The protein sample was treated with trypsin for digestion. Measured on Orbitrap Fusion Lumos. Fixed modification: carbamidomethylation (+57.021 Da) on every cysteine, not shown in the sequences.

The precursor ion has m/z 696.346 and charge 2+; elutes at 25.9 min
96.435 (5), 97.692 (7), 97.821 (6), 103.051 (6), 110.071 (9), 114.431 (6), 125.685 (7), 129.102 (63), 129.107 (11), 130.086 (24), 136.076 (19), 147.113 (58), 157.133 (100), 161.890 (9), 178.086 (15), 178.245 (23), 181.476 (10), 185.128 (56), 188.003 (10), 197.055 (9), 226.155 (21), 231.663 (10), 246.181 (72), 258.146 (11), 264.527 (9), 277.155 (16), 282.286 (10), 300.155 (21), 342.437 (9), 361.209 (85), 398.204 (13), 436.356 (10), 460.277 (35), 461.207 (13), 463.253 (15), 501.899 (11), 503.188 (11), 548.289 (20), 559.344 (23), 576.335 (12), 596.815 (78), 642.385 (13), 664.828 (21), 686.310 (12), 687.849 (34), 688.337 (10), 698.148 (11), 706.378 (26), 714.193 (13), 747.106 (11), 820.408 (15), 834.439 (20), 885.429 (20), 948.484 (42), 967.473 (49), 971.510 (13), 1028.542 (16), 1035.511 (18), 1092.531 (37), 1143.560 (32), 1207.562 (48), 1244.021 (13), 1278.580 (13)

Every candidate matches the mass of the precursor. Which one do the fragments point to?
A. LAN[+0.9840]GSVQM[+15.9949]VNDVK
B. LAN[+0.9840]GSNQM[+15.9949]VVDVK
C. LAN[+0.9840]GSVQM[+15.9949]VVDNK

B
Match counts for b and y ions: 10 for A, 14 for B and 8 for C.

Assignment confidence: almost certain
Assignments: 129.10 [y1-H2O], 130.09 [y1-NH3], 147.11 [y1], 157.13 [a2], 185.13 [b2], 246.18 [y2], 300.16 [b3], 361.21 [y3], 460.28 [y4], 461.21 [internal-M[+15.9949]VVD], 559.34 [y5], 642.39 [y6-CH4SO], 686.31 [b7], 706.38 [y6], 834.44 [y7], 948.48 [y8], 971.51 [y9-CH4SO], 1028.54 [y10-CH4SO], 1035.51 [y9], 1092.53 [y10], 1143.56 [y11-CH4SO], 1207.56 [y11]